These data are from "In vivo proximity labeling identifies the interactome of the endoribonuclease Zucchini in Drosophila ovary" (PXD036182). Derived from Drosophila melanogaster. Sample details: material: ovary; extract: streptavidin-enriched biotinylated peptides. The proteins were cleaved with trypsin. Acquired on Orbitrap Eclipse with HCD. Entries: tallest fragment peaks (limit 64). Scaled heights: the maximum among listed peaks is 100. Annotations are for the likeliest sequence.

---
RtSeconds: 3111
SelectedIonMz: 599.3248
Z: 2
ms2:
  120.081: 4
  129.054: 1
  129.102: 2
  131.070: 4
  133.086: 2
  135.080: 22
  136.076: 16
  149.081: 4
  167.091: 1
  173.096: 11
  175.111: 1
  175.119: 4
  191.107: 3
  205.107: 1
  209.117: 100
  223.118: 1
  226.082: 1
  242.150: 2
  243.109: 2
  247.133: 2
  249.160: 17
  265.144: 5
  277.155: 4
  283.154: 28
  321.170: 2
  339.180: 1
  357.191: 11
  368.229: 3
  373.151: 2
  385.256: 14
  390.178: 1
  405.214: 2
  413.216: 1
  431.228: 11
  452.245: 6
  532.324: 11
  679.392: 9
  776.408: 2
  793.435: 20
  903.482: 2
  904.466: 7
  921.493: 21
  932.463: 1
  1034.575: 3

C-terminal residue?
Arginine, written R.

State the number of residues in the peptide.
A total of 9 residues.

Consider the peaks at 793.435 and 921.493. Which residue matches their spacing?
Delta = 128.058; match: glutamine (Q) (residue mass 128.059).

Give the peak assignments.
y7 at 921.493, y6 at 793.435, a2 at 249.160, imm(Y) at 136.076, y3 at 385.256, y4 at 532.324, y5 at 679.392, y7-NH3 at 904.466, imm(F) at 120.081, y1 at 175.119, b2 at 277.155, y3-NH3 at 368.229, y8 at 1034.575, b3 at 405.214, y6-NH3 at 776.408, internal QNF at 390.178

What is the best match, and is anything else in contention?
YLQNFFPLR [0.99]

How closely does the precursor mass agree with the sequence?
theoretical_mz=599.3244; error=+0.7 ppm.

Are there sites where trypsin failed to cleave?
There are none.

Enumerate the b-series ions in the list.
b2 and b3.

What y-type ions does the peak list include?
y1, y3, y4, y5, y6, y7 and y8.